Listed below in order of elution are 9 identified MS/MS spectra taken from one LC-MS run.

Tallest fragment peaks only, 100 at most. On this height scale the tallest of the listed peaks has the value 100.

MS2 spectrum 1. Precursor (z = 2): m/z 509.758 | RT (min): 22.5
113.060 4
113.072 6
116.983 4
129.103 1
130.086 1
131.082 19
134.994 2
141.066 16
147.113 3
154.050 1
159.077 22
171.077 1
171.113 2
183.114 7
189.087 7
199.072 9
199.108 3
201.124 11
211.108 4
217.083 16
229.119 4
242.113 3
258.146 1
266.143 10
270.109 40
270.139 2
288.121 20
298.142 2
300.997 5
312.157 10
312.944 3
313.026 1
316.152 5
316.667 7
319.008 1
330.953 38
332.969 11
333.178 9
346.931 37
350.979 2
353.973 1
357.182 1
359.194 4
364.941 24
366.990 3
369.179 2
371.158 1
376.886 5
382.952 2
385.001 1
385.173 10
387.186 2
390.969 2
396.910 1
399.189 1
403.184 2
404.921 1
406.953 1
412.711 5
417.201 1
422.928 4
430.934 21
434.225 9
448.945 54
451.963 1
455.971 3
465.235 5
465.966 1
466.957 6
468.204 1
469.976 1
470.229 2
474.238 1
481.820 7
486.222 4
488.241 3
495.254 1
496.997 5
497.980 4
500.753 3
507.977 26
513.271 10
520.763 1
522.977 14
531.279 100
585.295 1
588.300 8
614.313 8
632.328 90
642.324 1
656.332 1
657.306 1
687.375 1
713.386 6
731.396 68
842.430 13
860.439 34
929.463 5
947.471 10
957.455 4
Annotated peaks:
| m/z | ion |
|---|---|
| 531.279 | y(5) |
| 632.328 | y(6) |
| 731.396 | y(7) |
| 270.109 | b(3)-H2O |
| 860.439 | y(8) |
| 159.077 | b(2) |
| 288.121 | b(3) |
| 131.082 | a(2) |
| 217.083 | int. SE |
| 141.066 | b(2)-H2O |
| 842.430 | y(8)-H2O |
| 201.124 | int. VT |
| 266.143 | y(5)²⁺ |
| 385.173 | int. PTGE |
| 947.471 | y(9) |
| 513.271 | y(5)-H2O |
| 199.072 | int. SE-H2O |
| 434.225 | y(4) |
| 333.178 | y(3) |
| 614.313 | y(6)-H2O |
| 189.087 | int. SE-CO |
| 316.667 | y(6)²⁺ |
| 183.114 | int. VT-H2O |
| 713.386 | y(7)-H2O |
| 316.152 | y(3)-NH3 |
| 929.463 | y(9)-H2O |
| 465.235 | y(9)-H2O²⁺ |
| 229.119 | int. EV |
| 211.108 | int. EV-H2O |
| 359.194 | a(4) |
| 147.113 | y(1) |
| 500.753 | prec-H2O²⁺ |
| 199.108 | int. TP |
| 488.241 | b(5) |
| 387.186 | b(4) |
| 369.179 | b(4)-H2O |
| 171.113 | int. TP-CO |
| 470.229 | b(5)-H2O |
| 129.103 | y(1)-H2O |
| 417.201 | y(4)-NH3 |
| 130.086 | y(1)-NH3 |
| 585.295 | b(6) |
| 258.146 | y(2)-H2O |
| 474.238 | y(9)²⁺ |
Candidate: ASEVTPTGEK - 0.99
Modifications: none
Calculated monoisotopic mass: 1017.4979 Da
Cleavages seen: 8 of 9
Measured neutral mass: 1017.501 Da

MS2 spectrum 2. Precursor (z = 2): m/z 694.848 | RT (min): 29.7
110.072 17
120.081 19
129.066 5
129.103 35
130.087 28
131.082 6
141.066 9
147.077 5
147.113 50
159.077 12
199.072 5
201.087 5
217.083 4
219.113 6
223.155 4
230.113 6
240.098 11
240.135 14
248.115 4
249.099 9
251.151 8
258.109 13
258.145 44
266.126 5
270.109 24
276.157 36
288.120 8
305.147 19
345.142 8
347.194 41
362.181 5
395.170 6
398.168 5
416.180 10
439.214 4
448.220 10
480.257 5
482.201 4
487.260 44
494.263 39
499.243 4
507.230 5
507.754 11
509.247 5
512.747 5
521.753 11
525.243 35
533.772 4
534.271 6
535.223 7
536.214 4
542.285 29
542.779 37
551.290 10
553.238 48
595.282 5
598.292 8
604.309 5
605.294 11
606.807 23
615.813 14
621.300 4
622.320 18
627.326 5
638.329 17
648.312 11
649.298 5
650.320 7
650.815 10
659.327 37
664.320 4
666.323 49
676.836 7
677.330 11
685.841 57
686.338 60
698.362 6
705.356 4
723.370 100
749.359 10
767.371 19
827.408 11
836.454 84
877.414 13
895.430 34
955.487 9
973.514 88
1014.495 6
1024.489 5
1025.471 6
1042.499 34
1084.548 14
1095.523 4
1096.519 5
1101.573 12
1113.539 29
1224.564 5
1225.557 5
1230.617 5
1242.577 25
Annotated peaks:
| m/z | ion |
|---|---|
| 723.370 | y(6) |
| 973.514 | y(8) |
| 836.454 | y(7) |
| 686.338 | prec-NH3²⁺ |
| 685.841 | prec-H2O²⁺ |
| 147.113 | y(1) |
| 666.323 | b(6) |
| 553.238 | b(5) |
| 258.145 | y(2)-H2O |
| 487.260 | y(8)²⁺ |
| 347.194 | y(3) |
| 494.263 | y(4) |
| 542.779 | y(9)-NH3²⁺ |
| 659.327 | y(11)²⁺ |
| 276.157 | y(2) |
| 129.103 | y(1)-H2O |
| 525.243 | a(5) |
| 895.430 | b(8) |
| 1042.499 | b(9) |
| 542.285 | y(9)-H2O²⁺ |
| 1113.539 | b(10) |
| 130.087 | y(1)-NH3 |
| 1242.577 | b(11) |
| 270.109 | b(3)-H2O |
| 606.807 | y(10)-H2O²⁺ |
| 767.371 | b(7) |
| 120.081 | imm. F |
| 622.320 | y(5) |
| 638.329 | a(6) |
| 110.072 | imm. H |
| 615.813 | y(10)²⁺ |
| 1084.548 | y(9)-NH3 |
| 877.414 | b(8)-H2O |
| 258.109 | int. EQ |
| 1101.573 | y(9) |
| 159.077 | b(2) |
| 648.312 | b(6)-H2O |
| 521.753 | b(9)²⁺ |
| 240.098 | int. EQ-H2O |
| 605.294 | y(5)-NH3 |
| 749.359 | b(7)-H2O |
| 448.220 | b(8)²⁺ |
| 650.815 | y(11)-NH3²⁺ |
| 416.180 | b(4) |
| 551.290 | y(9)²⁺ |
| 141.066 | b(2)-H2O |
| 251.151 | int. HL |
| 288.120 | b(3) |
| 345.142 | int. SEQ |
| 650.320 | y(11)-H2O²⁺ |
| 535.223 | b(5)-H2O |
| 230.113 | int. TQ |
| 395.170 | int. EQH |
| 1025.471 | b(9)-NH3 |
| 219.113 | int. FA |
| 131.082 | a(2) |
| 266.126 | int. QH |
| 1096.519 | b(10)-NH3 |
| 512.747 | b(9)-H2O²⁺ |
| 199.072 | int. SE-H2O |
| 1024.489 | b(9)-H2O |
| 604.309 | y(5)-H2O |
| 1230.617 | y(10) |
| 398.168 | b(4)-H2O |
| 1225.557 | b(11)-NH3 |
| 1224.564 | b(11)-H2O |
| 649.298 | b(6)-NH3 |
| 201.087 | int. AE |
| 480.257 | int. QHLT |
| 482.201 | int. SEQH |
| 223.155 | int. HL-CO |
| 439.214 | b(8)-H2O²⁺ |
| 217.083 | int. SE |
| 1095.523 | b(10)-H2O |
| 705.356 | y(6)-H2O |
| 536.214 | b(5)-NH3 |
Candidate: ASEQHLTQFAEK - 0.99
Modifications: none
Calculated monoisotopic mass: 1387.6732 Da
Cleavages seen: 11 of 11
Measured neutral mass: 1387.681 Da

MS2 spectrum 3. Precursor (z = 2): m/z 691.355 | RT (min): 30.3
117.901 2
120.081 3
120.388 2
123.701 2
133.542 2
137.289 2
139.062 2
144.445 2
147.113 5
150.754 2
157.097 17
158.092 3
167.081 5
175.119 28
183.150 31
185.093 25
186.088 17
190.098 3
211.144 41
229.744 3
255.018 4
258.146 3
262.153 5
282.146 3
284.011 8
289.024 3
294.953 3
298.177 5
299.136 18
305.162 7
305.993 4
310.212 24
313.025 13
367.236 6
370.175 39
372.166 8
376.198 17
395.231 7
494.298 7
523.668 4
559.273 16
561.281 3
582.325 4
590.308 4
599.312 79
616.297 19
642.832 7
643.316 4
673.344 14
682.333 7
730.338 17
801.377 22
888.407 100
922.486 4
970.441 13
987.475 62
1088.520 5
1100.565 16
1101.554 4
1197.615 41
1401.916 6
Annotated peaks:
| m/z | ion |
|---|---|
| 888.407 | y(9) |
| 599.312 | y(12)²⁺ |
| 987.475 | y(10) |
| 211.144 | int. PL |
| 1197.615 | y(12) |
| 183.150 | int. PL-CO |
| 185.093 | b(2) |
| 310.212 | int. PLV |
| 801.377 | y(8) |
| 616.297 | y(6) |
| 186.088 | int. AN |
| 730.338 | y(7) |
| 157.097 | a(2) |
| 1100.565 | y(11) |
| 559.273 | y(5) |
| 970.441 | y(10)-NH3 |
| 642.832 | y(13)²⁺ |
| 395.231 | b(4) |
| 494.298 | b(5) |
| 367.236 | a(4) |
| 167.081 | b(2)-H2O |
| 298.177 | int. SPL |
| 147.113 | y(1) |
| 582.325 | int. PLVSAN |
| 590.308 | y(12)-H2O²⁺ |
| 282.146 | b(3) |
| 158.092 | int. AN-CO |
| 258.146 | y(2)-H2O |
Candidate: PSPLVSANGPGEEK - 0.99
Modifications: none
Calculated monoisotopic mass: 1380.6885 Da
Cleavages seen: 10 of 13
Measured neutral mass: 1380.695 Da

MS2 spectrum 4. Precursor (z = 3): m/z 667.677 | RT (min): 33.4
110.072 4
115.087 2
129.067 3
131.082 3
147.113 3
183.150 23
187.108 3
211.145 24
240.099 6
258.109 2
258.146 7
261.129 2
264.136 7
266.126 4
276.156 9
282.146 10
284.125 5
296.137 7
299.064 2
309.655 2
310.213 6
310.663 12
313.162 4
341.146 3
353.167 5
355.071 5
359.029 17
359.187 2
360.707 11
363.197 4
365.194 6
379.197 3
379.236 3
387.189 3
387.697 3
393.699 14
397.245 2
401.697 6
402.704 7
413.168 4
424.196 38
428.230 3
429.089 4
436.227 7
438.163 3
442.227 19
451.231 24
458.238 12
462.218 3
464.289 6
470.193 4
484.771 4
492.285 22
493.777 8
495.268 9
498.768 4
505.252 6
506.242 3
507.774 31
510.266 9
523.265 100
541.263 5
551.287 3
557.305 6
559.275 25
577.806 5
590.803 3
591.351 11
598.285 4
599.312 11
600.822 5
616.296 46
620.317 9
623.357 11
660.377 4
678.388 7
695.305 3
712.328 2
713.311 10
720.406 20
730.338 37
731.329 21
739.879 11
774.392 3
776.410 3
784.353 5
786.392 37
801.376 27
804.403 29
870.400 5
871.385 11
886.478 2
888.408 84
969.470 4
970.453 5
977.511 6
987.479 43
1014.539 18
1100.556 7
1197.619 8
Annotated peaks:
| m/z | ion |
|---|---|
| 523.265 | b(5) |
| 888.408 | y(9) |
| 616.296 | y(6) |
| 987.479 | y(10) |
| 424.196 | b(4) |
| 786.392 | b(8)-H2O |
| 730.338 | y(7) |
| 507.774 | b(10)²⁺ |
| 804.403 | b(8) |
| 801.376 | y(8) |
| 559.275 | y(5) |
| 451.231 | b(9)²⁺ |
| 211.145 | int. PL |
| 183.150 | int. PL-CO |
| 492.285 | int. PPSPL |
| 442.227 | b(9)-H2O²⁺ |
| 1014.539 | b(10) |
| 393.699 | b(8)-H2O²⁺ |
| 310.663 | b(6)²⁺ |
| 591.351 | int. PPSPLV |
| 599.312 | y(12)²⁺ |
| 739.879 | y(15)²⁺ |
| 871.385 | y(9)-NH3 |
| 713.311 | y(7)-NH3 |
| 282.146 | int. PPS |
| 495.268 | a(5) |
| 276.156 | y(2) |
| 620.317 | b(6) |
| 1197.619 | y(12) |
| 402.704 | b(8)²⁺ |
| 258.146 | y(2)-H2O |
| 296.137 | b(3) |
| 1100.556 | y(11) |
| 264.136 | int. PPS-H2O |
| 557.305 | b(11)²⁺ |
| 365.194 | int. HQV |
| 310.213 | int. PLV |
| 505.252 | b(5)-H2O |
| 870.400 | y(9)-H2O |
| 970.453 | y(10)-NH3 |
| 784.353 | y(8)-NH3 |
| 600.822 | b(12)²⁺ |
| 284.125 | int. PGE |
| 541.263 | y(5)-H2O |
| 498.768 | b(10)-H2O²⁺ |
| 413.168 | int. PGEE |
| 266.126 | int. HQ |
| 969.470 | y(10)-H2O |
| 110.072 | imm. H |
| 598.285 | y(6)-H2O |
| 776.410 | a(8) |
| 147.113 | y(1) |
| 187.108 | int. VS |
| 506.242 | b(5)-NH3 |
| 131.082 | a(2) |
| 387.189 | y(3)-H2O |
| 379.197 | int. PPSP |
| 341.146 | int. GPGE |
| 462.218 | y(4) |
| 590.803 | y(12)-NH3²⁺ |
| 359.187 | b(7)²⁺ |
| 397.245 | int. SPLV |
| 712.328 | y(7)-H2O |
Candidate: ASHQVPPSPLVSANGPGEEK - 0.99
Modifications: none
Calculated monoisotopic mass: 1999.9963 Da
Cleavages seen: 16 of 19
Measured neutral mass: 2000.009 Da

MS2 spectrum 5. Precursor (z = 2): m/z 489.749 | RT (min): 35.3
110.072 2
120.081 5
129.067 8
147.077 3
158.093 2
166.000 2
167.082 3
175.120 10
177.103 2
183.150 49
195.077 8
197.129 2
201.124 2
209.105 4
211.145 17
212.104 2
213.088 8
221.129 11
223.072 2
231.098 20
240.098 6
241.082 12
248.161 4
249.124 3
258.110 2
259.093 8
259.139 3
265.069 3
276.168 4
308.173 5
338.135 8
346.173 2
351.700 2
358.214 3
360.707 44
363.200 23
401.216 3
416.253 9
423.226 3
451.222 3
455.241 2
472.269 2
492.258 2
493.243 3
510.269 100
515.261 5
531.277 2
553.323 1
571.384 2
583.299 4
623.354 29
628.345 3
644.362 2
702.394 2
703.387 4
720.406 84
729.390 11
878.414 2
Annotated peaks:
| m/z | ion |
|---|---|
| 510.269 | y(4) |
| 720.406 | y(6) |
| 183.150 | int. PI-CO |
| 360.707 | y(6)²⁺ |
| 623.354 | y(5) |
| 363.200 | y(3) |
| 231.098 | a(2) |
| 211.145 | int. PI |
| 241.082 | b(2)-H2O |
| 175.120 | y(1) |
| 259.093 | b(2) |
| 338.135 | b(3)-H2O |
| 120.081 | imm. F |
| 276.168 | y(2) |
| 493.243 | y(4)-NH3 |
| 259.139 | y(2)-NH3 |
| 451.222 | b(4)-H2O |
| 358.214 | int. PIF |
| 492.258 | y(4)-H2O |
| 702.394 | y(6)-H2O |
| 158.093 | y(1)-NH3 |
| 346.173 | y(3)-NH3 |
| 351.700 | y(6)-H2O²⁺ |
Candidate: EQ[Deamidated]PIFSTR - 0.99
Modifications: deamidation on Q2
Calculated monoisotopic mass: 977.4818 Da
Cleavages seen: 6 of 7
Measured neutral mass: 977.483 Da

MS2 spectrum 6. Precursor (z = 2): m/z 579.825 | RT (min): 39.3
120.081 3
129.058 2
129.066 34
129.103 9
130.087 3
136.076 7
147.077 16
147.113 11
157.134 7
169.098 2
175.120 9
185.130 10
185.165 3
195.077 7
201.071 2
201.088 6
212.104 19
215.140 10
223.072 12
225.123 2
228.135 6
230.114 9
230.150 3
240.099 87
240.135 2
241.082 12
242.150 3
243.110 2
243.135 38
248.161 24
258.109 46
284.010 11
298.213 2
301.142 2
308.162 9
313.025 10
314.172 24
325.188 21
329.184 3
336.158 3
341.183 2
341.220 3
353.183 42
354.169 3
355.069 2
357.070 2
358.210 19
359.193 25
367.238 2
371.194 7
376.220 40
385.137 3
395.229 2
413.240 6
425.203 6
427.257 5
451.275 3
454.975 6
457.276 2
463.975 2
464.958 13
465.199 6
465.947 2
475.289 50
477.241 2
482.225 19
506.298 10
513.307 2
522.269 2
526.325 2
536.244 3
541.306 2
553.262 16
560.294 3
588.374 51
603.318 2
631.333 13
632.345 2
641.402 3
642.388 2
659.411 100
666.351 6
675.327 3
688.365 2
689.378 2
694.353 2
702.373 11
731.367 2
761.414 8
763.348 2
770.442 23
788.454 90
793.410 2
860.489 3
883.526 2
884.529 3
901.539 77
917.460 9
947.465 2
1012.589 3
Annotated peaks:
| m/z | ion |
|---|---|
| 659.411 | y(6) |
| 788.454 | y(7) |
| 240.099 | b(2)-H2O |
| 901.539 | y(8) |
| 588.374 | y(5) |
| 475.289 | y(4) |
| 258.109 | b(2) |
| 353.183 | b(3)-H2O |
| 376.220 | y(3) |
| 243.135 | int. LE |
| 359.193 | y(3)-NH3 |
| 248.161 | y(2) |
| 314.172 | int. LEA |
| 770.442 | y(7)-H2O |
| 358.210 | y(3)-H2O |
| 482.225 | b(4)-H2O |
| 553.262 | b(5)-H2O |
| 241.082 | b(2)-NH3 |
| 147.113 | y(1) |
| 185.130 | int. AL |
| 506.298 | y(9)-H2O²⁺ |
| 215.140 | int. LE-CO |
| 230.114 | a(2) |
| 129.103 | y(1)-H2O |
| 157.134 | int. AL-CO |
| 371.194 | b(3) |
| 666.351 | b(6)-H2O |
| 228.135 | int. VQ |
| 413.240 | int. EALV |
| 201.088 | int. EA |
| 427.257 | int. LEAL |
| 230.150 | y(2)-H2O |
| 130.087 | y(1)-NH3 |
| 242.150 | int. QL |
| 354.169 | b(3)-NH3 |
| 451.275 | y(8)²⁺ |
| 341.220 | int. LVQ |
| 329.184 | int. VQT |
| 641.402 | y(6)-H2O |
| 642.388 | y(6)-NH3 |
| 225.123 | int. LE-H2O |
| 457.276 | y(4)-H2O |
| 883.526 | y(8)-H2O |
Candidate: EQLEALVQTK - 0.99
Modifications: none
Calculated monoisotopic mass: 1157.6292 Da
Cleavages seen: 8 of 9
Measured neutral mass: 1157.635 Da

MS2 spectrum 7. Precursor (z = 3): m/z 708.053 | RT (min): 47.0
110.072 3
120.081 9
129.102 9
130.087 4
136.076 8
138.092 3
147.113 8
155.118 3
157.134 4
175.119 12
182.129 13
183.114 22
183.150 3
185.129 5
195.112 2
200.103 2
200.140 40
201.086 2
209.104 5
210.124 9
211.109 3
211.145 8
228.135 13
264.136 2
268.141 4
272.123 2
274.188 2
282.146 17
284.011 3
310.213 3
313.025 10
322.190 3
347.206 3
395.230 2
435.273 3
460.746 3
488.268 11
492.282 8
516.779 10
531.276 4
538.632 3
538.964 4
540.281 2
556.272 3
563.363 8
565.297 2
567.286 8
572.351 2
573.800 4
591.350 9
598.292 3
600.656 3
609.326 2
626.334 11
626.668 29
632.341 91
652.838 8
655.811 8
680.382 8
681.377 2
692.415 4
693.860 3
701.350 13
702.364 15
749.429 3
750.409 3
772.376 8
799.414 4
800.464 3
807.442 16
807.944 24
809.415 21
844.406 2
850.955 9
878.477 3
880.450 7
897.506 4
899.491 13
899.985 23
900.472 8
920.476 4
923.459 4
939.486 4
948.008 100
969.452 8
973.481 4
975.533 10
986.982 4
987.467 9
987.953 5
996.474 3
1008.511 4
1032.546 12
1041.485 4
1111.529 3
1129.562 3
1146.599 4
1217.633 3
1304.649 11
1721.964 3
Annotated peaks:
| m/z | ion |
|---|---|
| 948.008 | y(18)²⁺ |
| 632.341 | y(18)³⁺ |
| 200.140 | a(2) |
| 807.944 | y(15)²⁺+i |
| 899.985 | y(17)²⁺+i |
| 282.146 | int. PPS |
| 807.442 | y(15)²⁺ |
| 702.364 | y(13)²⁺ |
| 899.491 | y(17)²⁺ |
| 228.135 | b(2) |
| 1032.546 | y(9) |
| 175.119 | y(1) |
| 1304.649 | y(12) |
| 488.268 | y(8)²⁺ |
| 975.533 | y(8) |
| 516.779 | y(9)²⁺ |
| 850.955 | y(16)²⁺ |
| 591.350 | int. PPSPLV |
| 120.081 | imm. F |
| 210.124 | b(2)-H2O |
| 563.363 | y(4) |
| 652.838 | y(12)²⁺ |
| 211.145 | int. PL |
| 492.282 | int. PPSPL |
| 1146.599 | y(10) |
| 939.486 | y(18)-NH3²⁺ |
| 573.800 | y(10)²⁺ |
| 692.415 | y(5) |
| 800.464 | b(8)-H2O |
| 183.150 | int. PL-CO |
| 211.109 | b(2)-NH3 |
| 1217.633 | y(11) |
| 1129.562 | y(10)-NH3 |
| 322.190 | y(2) |
| 435.273 | y(3) |
| 750.409 | y(14)-NH3²⁺ |
| 878.477 | y(7) |
| 693.860 | y(13)-NH3²⁺ |
| 310.213 | int. PLV |
| 395.230 | int. PSPL |
| 609.326 | y(11)²⁺ |
| 264.136 | int. PPS-H2O |
| 195.112 | int. PP |
Candidate: QVPPSPLVSANGPGEEKLFR - 0.99
Modifications: none
Calculated monoisotopic mass: 2121.1219 Da
Cleavages seen: 16 of 19
Measured neutral mass: 2121.137 Da

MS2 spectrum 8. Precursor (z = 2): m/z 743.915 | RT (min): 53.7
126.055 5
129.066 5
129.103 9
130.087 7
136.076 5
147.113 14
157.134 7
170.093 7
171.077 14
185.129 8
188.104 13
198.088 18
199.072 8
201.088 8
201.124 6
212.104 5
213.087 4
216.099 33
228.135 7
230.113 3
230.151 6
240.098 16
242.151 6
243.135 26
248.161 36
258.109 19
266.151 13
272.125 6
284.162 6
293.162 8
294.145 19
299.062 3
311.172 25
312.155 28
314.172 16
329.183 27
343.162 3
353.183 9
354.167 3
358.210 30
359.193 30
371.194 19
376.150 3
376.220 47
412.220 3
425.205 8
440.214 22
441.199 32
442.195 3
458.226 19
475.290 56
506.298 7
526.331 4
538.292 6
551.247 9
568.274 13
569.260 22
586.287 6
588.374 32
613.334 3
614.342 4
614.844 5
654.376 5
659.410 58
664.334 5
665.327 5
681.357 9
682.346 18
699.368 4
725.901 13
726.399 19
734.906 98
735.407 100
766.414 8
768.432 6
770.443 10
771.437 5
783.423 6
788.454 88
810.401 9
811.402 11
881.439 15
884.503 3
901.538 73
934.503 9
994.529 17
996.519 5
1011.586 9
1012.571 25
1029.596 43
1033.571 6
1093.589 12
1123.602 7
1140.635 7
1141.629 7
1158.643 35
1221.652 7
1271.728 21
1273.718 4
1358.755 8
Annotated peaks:
| m/z | ion |
|---|---|
| 735.407 | prec-H2O²⁺+i |
| 734.906 | prec-H2O²⁺ |
| 788.454 | y(7) |
| 901.538 | y(8) |
| 659.410 | y(6) |
| 475.290 | y(4) |
| 376.220 | y(3) |
| 1029.596 | y(9) |
| 248.161 | y(2) |
| 1158.643 | y(10) |
| 216.099 | b(2) |
| 588.374 | y(5) |
| 441.199 | b(4)-NH3 |
| 359.193 | y(3)-NH3 |
| 358.210 | y(3)-H2O |
| 312.155 | b(3)-NH3 |
| 329.183 | b(3) |
| 243.135 | int. LE |
| 1012.571 | y(9)-NH3 |
| 311.172 | b(3)-H2O |
| 569.260 | b(5)-NH3 |
| 440.214 | b(4)-H2O |
| 1271.728 | y(11) |
| 458.226 | b(4) |
| 371.194 | int. LEQ |
| 258.109 | int. EQ |
| 198.088 | b(2)-H2O |
| 682.346 | b(6)-NH3 |
| 994.529 | b(9)-H2O |
| 314.172 | int. LEA |
| 240.098 | int. EQ-H2O |
| 881.439 | b(8)-H2O |
| 147.113 | y(1) |
| 568.274 | b(5)-H2O |
| 188.104 | a(2) |
| 1093.589 | b(10)-H2O |
| 770.443 | y(7)-H2O |
| 1011.586 | y(9)-H2O |
| 129.103 | y(1)-H2O |
| 353.183 | int. LEQ-H2O |
| 810.401 | b(7)-H2O |
| 681.357 | b(6)-H2O |
| 201.088 | int. EA |
| 185.129 | int. AL |
| 199.072 | b(2)-NH3 |
| 1358.755 | y(12) |
| 1141.629 | y(10)-H2O+i |
| 1140.635 | y(10)-H2O |
| 130.087 | y(1)-NH3 |
| 1221.652 | b(11)-H2O |
| 506.298 | y(9)-H2O²⁺ |
| 228.135 | int. VQ |
| 157.134 | int. AL-CO |
| 230.151 | y(2)-H2O |
| 242.151 | int. QL |
| 201.124 | int. SL |
| 586.287 | b(5) |
| 212.104 | int. QT-H2O |
| 699.368 | b(6) |
| 884.503 | y(8)-NH3 |
| 230.113 | int. QT |
Candidate: QSLEQLEALVQTK - 0.99
Modifications: none
Calculated monoisotopic mass: 1485.8039 Da
Cleavages seen: 12 of 12
Measured neutral mass: 1485.815 Da

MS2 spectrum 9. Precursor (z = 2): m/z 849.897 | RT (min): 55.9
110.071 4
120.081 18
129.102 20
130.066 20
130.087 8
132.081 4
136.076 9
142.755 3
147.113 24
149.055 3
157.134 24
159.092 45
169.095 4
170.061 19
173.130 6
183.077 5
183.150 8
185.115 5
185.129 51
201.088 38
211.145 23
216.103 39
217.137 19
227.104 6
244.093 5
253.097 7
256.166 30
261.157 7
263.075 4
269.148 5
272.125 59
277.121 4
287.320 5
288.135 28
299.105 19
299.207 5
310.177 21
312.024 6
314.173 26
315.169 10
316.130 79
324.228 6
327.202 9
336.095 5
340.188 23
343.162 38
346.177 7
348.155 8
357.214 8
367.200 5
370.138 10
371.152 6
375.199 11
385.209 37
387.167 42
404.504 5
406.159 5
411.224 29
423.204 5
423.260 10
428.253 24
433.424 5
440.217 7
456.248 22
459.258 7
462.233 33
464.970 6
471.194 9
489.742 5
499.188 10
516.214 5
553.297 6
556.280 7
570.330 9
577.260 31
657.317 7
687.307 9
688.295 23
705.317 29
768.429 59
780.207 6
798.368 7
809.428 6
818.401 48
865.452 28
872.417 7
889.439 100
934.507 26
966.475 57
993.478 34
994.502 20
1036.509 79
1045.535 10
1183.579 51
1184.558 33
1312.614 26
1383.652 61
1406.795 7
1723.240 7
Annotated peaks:
| m/z | ion |
|---|---|
| 889.439 | y(8) |
| 316.130 | b(2) |
| 1036.509 | y(9) |
| 1383.652 | y(12) |
| 1183.579 | y(10) |
| 818.401 | y(7) |
| 159.092 | imm. W |
| 387.167 | b(3) |
| 462.233 | y(4) |
| 577.260 | y(5) |
| 705.317 | y(6) |
| 288.135 | a(2) |
| 1312.614 | y(11) |
| 147.113 | y(1) |
| 688.295 | y(6)-NH3 |
| 129.102 | y(1)-H2O |
| 120.081 | imm. F |
| 375.199 | y(3) |
| 687.307 | y(6)-H2O |
| 130.087 | y(1)-NH3 |
| 348.155 | int. AEF |
| 261.157 | y(2) |
| 872.417 | y(8)-NH3 |
| 516.214 | b(4) |
Candidate: WEAEFFALQDSNNK - 0.99
Modifications: none
Calculated monoisotopic mass: 1697.7686 Da
Cleavages seen: 12 of 13
Measured neutral mass: 1697.779 Da

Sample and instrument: The specimen is from Homo sapiens. Fragmentation used: HCD.